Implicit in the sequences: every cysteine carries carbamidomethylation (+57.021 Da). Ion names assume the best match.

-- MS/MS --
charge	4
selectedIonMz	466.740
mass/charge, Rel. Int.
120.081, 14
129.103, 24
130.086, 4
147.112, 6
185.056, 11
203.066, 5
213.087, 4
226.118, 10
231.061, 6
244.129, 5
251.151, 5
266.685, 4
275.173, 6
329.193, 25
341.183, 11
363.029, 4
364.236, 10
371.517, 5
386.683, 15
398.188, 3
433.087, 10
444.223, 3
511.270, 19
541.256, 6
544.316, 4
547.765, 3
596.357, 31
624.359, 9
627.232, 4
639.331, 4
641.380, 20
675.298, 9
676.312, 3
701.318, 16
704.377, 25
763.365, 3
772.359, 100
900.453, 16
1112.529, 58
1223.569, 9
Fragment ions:
- 772.359: y8
- 1112.529: y11
- 596.357: a5
- 329.193: y3
- 511.270: b4
- 900.453: y9
- 386.683: y8(2+)
- 341.183: int(PDK)
- 185.056: int(SN(deam)-H2O)
- 364.236: b3
- 226.118: int(QP)
- 1223.569: y12-NH3
- 624.359: b5
- 244.129: int(DK)
- 371.517: y11(3+)
- 251.151: int(LH)
- 203.066: int(SN(deam))
- 213.087: int(PD)
- 444.223: y4
- 547.765: y11-H2O(2+)
- 398.188: int(LHM(ox))
Best hit: LLHM(ox)LQPDKPGSSN(deam)GPR
Est. probability: 98%
Modifications: oxidation on M4 and deamidation on N14
Monoisotopic mass: 1862.9309 Da
Cleavages seen: 8 of 16
Observed mass: 1862.931 Da
Residues the ladder does not order: L1-H3, P7-D8, P10-S13, G15-R17

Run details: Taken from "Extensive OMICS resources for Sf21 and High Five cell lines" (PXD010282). The study's record names Spodoptera frugiperda and Trichoplusia ni. The sample: strain: High Five; material: cells; extract: tryptic peptides, high pH reversed-phase prefractionated; method: MaxQuant Andromeda peak list, HCD FTMS. Cleaved with trypsin. These are deconvoluted peaks, so an ion of higher charge, the precursor included, can appear at its 1+ m/z.